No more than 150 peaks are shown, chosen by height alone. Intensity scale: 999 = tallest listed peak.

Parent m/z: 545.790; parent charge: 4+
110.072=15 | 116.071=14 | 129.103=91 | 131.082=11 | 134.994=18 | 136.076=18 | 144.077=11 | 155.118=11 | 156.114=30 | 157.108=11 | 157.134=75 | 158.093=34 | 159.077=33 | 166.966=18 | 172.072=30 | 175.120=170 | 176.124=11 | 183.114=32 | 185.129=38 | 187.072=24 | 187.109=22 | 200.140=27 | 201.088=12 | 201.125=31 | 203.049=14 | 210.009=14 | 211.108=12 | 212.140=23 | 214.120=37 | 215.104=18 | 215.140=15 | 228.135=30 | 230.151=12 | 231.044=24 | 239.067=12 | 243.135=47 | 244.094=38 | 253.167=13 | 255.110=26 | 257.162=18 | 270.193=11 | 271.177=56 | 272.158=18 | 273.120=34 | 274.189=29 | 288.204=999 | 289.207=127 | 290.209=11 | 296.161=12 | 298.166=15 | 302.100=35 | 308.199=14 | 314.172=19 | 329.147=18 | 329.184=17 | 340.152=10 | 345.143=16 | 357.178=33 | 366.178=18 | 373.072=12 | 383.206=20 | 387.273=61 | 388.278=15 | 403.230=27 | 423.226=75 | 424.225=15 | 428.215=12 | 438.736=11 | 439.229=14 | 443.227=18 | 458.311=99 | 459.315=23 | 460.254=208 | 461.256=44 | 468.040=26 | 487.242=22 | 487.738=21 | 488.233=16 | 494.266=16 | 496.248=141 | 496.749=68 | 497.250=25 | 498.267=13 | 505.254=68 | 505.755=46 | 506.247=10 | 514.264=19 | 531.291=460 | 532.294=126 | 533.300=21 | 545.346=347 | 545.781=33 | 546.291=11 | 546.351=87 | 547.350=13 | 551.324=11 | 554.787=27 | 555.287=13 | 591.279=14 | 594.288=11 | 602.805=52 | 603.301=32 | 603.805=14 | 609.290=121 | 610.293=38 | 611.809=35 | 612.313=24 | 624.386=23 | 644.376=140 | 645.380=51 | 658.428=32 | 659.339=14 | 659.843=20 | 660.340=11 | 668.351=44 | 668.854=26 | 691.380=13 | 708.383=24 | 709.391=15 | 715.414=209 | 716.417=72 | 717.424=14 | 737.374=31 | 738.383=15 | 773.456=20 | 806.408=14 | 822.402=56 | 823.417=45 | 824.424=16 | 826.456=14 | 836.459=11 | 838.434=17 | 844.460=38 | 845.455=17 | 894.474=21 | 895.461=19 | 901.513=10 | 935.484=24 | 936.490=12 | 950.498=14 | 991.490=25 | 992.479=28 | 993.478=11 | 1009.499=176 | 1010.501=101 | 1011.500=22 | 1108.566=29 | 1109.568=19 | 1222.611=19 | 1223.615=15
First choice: NGTKPPLDADVNLEAIAGDLR at M+1
Confidence: very likely, 90%
Molecular formula: C93H155N27O33 | Monoisotopic mass: 2178.1281 Da | Bond coverage: 16 of 20 | Species: Homo sapiens
Annotated peaks:
int(GT-CO) 131.082
a2 144.077
y1-H2O 157.108
int(AI-CO) 157.134
y1-NH3 158.093
int(GT) 159.077
b2 172.072
y1 175.120
y1 iso1 176.124
int(AI) 185.129
int(DA) 187.072
int(DV-CO) 187.109
int(NL-CO) 200.140
int(EA) 201.088
int(TK-H2O) 212.140
int(VN) 214.120
int(DV) 215.104
int(LE-CO) 215.140
int(NL) 228.135
int(TK) 230.151
int(LE) 243.135
int(AGD) 244.094
b3-H2O 255.110
y2-H2O 270.193
y2-NH3 271.177
b3 273.120
y2 288.204
y2 iso1 289.207
y2 iso2 290.209
int(LEA-H2O) 296.161
b6++ 298.166
int(DAD) 302.100
int(PPL) 308.199
int(LEA) 314.172
int(DVN) 329.147
int(NLE) 357.178
b4-H2O 383.206
y3 403.230
int(PPLD) 423.226
int(PPLD) iso1 424.225
int(NLEA) 428.215
b9-H2O++ 438.736
b9-NH3++ 439.229
y4-NH3 443.227
y4 460.254
y4 iso1 461.256
int(PPLDA) 494.266
b10-H2O++ 496.248
b10-H2O++ iso1 496.749
b10-H2O++ iso2 497.250
b5 498.267
b10++ 505.254
b10++ iso1 505.755
y5-NH3 514.264
y5 531.291
y5 iso1 532.294
y5 iso2 533.300
b11++ 554.787
b11++ iso1 555.287
b12-H2O++ 602.805
b12-H2O++ iso1 603.301
b12-H2O++ iso2 603.805
int(PPLDAD) 609.290
int(PPLDAD) iso1 610.293
b12++ 611.809
b12++ iso1 612.313
y6 644.376
y6 iso1 645.380
b13-NH3++ 659.843
b13-NH3++ iso1 660.340
b13++ 668.351
b13++ iso1 668.854
b7-NH3 691.380
y7 715.414
y7 iso1 716.417
y7 iso2 717.424
b8-NH3 806.408
y8 844.460
b9 894.474
b10-H2O 991.490
b10-NH3 992.479
b10-NH3 iso1 993.478
b10 1009.499
b10 iso1 1010.501
b10 iso2 1011.500
b11 1108.566
b11 iso1 1109.568
b12 1222.611
b12 iso1 1223.615

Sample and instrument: The sample analysed here came from Homo sapiens. Protease: trypsin. Which fragmentation method? HCD.